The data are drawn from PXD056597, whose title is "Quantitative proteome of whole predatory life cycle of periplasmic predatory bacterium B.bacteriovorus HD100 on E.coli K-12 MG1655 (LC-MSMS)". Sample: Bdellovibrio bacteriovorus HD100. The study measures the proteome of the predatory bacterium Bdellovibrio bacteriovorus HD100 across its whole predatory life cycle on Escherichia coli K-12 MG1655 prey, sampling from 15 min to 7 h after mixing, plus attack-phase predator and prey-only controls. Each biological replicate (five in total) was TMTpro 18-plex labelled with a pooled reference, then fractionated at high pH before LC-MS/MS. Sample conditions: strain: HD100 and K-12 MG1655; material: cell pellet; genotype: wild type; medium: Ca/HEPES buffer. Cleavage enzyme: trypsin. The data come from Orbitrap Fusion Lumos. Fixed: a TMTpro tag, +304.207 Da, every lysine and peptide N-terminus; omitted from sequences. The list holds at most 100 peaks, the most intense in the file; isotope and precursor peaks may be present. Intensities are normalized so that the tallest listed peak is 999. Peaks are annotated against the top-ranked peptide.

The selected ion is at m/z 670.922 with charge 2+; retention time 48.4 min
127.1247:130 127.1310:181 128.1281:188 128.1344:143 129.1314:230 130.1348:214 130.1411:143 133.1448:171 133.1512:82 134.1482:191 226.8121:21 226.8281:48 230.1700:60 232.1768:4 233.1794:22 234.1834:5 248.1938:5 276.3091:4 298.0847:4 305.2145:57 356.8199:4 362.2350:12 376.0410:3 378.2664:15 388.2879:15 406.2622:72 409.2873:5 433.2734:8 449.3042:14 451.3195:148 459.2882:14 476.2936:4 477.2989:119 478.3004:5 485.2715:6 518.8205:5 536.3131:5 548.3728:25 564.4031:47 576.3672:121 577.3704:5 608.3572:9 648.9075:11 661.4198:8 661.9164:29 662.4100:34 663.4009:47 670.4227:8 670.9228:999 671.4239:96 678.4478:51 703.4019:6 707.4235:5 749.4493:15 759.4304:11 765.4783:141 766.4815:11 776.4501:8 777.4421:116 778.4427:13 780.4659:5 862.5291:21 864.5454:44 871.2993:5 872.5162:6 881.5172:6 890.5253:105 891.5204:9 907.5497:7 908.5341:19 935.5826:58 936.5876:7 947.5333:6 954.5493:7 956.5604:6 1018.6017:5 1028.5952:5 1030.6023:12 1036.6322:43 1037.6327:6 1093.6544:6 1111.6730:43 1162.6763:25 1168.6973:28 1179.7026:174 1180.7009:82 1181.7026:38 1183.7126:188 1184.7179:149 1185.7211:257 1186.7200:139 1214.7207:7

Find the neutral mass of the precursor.
First m/z − 1.00728, then × 2: 1339.829 Da.

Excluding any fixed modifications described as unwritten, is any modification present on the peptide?
No modifications to list.

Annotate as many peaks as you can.
451.3195	y1 +K
564.4031	y2 +I
678.4478	y3 +N
765.4783	y4 +S
864.5454	y5 +V
935.5826	y6 +A
406.2622	b1 +T
477.2989	b2 +A
576.3672	b3 +V
663.4009	b4 +S
777.4421	b5 +N
890.5253	b6 +I
661.4198	y3-NH3
459.2882	b2-H2O
759.4304	b5-H2O
872.5162	b6-H2O
378.2664	a1
449.3042	a2
548.3728	a3
749.4493	a5
862.5291	a6
661.9164	precursor-H2O(2+)
662.4100	precursor-NH3(2+)
670.9228	precursor(2+)
305.2145	cleaved tag
127.1247	reporter
127.1310	reporter
128.1281	reporter
128.1344	reporter
129.1314	reporter
130.1348	reporter
130.1411	reporter
133.1448	reporter
133.1512	reporter
134.1482	reporter
478.3004	b2 isotope
577.3704	b3 isotope
671.4239	precursor(2+) isotope
766.4815	y4 isotope
778.4427	b5 isotope
936.5876	y6 isotope

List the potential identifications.
1. TAVSNIK | 99%

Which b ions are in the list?
b1, b2, b3, b4, b5 and b6.

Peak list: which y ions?
y1, y2, y3, y4, y5 and y6.